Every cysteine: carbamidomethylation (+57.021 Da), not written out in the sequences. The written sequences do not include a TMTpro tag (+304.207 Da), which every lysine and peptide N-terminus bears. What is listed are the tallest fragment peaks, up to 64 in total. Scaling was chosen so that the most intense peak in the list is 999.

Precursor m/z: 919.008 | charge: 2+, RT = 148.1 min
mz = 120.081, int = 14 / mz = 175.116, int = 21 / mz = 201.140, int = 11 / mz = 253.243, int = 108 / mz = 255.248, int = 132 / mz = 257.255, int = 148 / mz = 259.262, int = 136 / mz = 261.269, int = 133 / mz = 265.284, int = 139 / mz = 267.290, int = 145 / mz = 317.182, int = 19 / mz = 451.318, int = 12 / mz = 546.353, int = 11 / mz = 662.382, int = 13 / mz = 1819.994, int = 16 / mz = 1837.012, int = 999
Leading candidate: LQQLQQELETFR
Assignment confidence: uncertain, 60%
Alternatives: another sequence or form [uncertain, 40%]
Precursor neutral mass: 1836.001 Da
Annotation: 120.081 [imm(F)], 175.116 [y(1)], 546.353 [b(2)], 1837.012 [prec]

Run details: Organism of origin: Cricetulus griseus. Experimental condition: run type: fraction series; strain: CHO-K1 GS; material: cells; extract: tryptic peptides, high pH reversed-phase fraction; fraction: fraction 3. Protease: trypsin. Acquired on timsTOF Pro.